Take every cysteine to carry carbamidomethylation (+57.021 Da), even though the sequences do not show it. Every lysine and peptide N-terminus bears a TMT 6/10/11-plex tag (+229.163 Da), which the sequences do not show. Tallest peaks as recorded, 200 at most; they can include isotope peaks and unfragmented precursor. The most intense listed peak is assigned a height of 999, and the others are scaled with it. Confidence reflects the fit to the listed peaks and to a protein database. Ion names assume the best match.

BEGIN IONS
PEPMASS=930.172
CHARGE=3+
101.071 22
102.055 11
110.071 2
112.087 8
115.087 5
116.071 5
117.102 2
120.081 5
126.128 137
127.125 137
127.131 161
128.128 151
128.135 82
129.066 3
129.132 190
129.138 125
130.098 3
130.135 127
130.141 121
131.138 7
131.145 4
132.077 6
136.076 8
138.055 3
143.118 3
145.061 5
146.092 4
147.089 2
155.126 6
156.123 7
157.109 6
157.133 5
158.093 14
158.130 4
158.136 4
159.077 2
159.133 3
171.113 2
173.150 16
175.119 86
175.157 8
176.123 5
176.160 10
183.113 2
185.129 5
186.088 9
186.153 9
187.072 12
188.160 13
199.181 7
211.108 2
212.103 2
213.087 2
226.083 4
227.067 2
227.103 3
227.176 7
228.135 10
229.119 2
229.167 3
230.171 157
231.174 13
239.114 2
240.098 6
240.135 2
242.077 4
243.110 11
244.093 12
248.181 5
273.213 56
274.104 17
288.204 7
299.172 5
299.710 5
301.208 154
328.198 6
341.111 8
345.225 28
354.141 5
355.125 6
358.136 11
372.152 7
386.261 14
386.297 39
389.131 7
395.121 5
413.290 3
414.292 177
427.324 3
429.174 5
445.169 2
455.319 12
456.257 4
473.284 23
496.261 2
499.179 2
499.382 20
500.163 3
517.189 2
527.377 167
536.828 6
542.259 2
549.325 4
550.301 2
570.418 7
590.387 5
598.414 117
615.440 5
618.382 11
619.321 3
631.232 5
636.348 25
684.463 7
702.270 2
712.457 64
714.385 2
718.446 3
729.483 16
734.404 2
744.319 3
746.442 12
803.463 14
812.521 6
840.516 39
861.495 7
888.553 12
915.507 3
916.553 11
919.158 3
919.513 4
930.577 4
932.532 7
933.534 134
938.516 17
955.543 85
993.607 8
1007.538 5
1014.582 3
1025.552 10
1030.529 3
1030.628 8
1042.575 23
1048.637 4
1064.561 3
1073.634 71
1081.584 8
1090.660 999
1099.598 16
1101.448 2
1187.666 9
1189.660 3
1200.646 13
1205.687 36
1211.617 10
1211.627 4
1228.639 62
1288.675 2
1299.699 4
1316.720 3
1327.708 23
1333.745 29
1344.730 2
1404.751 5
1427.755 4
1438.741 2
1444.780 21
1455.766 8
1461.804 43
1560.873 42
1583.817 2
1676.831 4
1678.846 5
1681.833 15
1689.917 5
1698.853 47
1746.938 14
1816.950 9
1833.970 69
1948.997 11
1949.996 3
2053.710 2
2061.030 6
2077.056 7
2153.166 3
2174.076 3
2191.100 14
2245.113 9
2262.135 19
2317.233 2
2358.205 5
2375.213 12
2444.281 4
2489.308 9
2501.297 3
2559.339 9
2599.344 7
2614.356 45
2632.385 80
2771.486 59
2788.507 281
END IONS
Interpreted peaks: y1 +R at 175.119, y2 +L at 288.204, y3 +G at 345.225, y4 +Q at 473.284, y5 +Y at 636.348, y6 +K at 993.607, y7 +P at 1090.660, y8 +D at 1205.687, y9 +Q at 1333.745, y10 +Q at 1461.804, y11 +V at 1560.873, y12 +E at 1689.917, y13 +G at 1746.938, y14 +S at 1833.970, y15 +D at 1948.997, y16 +Q at 2077.056, y17 +N at 2191.100, y18 +A at 2262.135, y19 +L at 2375.213, b1 +A at 301.208, b2 +L at 414.292, b3 +L at 527.377, b4 +A at 598.414, b5 +N at 712.457, b6 +Q at 840.516, b7 +D at 955.543, b8 +S at 1042.575, b9 +G at 1099.598, b10 +E at 1228.639, b11 +V at 1327.708, b12 +Q at 1455.766, b13 +Q at 1583.817, b14 +D at 1698.853, b16 +PK at 2153.166, b18 +YQ at 2444.281, b19 +G at 2501.297, y1-H2O at 157.109, y1-NH3 at 158.093, y3-NH3 at 328.198, y4-NH3 at 456.257, y5-NH3 at 619.321, y7-NH3 at 1073.634, y8-H2O at 1187.666, y9-NH3 at 1316.720, y10-NH3 at 1444.780, y14-NH3 at 1816.950, y17-NH3 at 2174.076, y18-NH3 at 2245.113, y19-NH3 at 2358.205, b7-NH3 at 938.516, b8-NH3 at 1025.552, b9-H2O at 1081.584, b10-NH3 at 1211.617, b12-NH3 at 1438.741, b14-NH3 at 1681.833, a1 at 273.213, a2 at 386.297, a3 at 499.382, a4 at 570.418, a5 at 684.463, a6 at 812.521, a8 at 1014.582, a10 at 1200.646, prec at 2788.507, int GL-CO at 143.118, int SG at 145.061, int LA-CO at 157.133, int GE-CO at 159.077, int GL at 171.113, int LA at 185.129, int AN at 186.088, int GE at 187.072, int LL-CO at 199.181, int EV-H2O at 211.108, int DP at 213.087, int LL at 227.176, int VQ at 228.135, int EV at 229.119, int NQ at 243.110, int QD at 244.093, int SGE at 274.104, int LAN at 299.172, int NQD at 358.136, int QQD at 372.152, int DSGE at 389.131, int PK-CO at 427.324, int ANQD at 429.174, int NQDS at 445.169, int PK at 455.319, int PKY at 618.382, int PKYQ at 746.442, int PKYQG at 803.463, int PKYQGL at 916.553, immonium Q at 101.071, immonium E at 102.055, immonium R-NH3 at 112.087, immonium Y at 136.076, intact tag at 230.171, reporter ion at 126.128, reporter ion at 127.125, reporter ion at 127.131, reporter ion at 128.128, reporter ion at 128.135, reporter ion at 129.132, reporter ion at 129.138, reporter ion at 130.135, reporter ion at 130.141, reporter ion at 131.138, reporter ion at 131.145, y1 13C at 176.123, intact tag 13C at 231.174, y15 13C at 1949.996
Proposed sequence: ALLANQDSGEVQQDPKYQGLR (99%)
PTMs: only the fixed ones
Calculated mass: 2787.4921 Da
Share of listed intensity explained: 87%
Bonds covered: 20 of 20
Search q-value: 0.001
Protein's organism: Homo sapiens
Precursor neutral mass: 2787.494 Da

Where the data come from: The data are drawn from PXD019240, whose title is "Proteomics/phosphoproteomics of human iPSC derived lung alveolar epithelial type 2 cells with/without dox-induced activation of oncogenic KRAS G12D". Sample species: Homo sapiens. The sample: strain: iPSC line with NKX2-1 GFP and SFTPC tdTomato reporters; material: iPSC-derived alveolar epithelial type 2 cells; genotype: doxycycline-inducible KRAS G12D in AAVS1; extract: whole proteome; tmt mix: doxycycline vs vehicle. Digestion enzyme: trypsin. Instrument | Q Exactive HF-X. Fragments with a clear isotope pattern were recalculated as singly charged ions.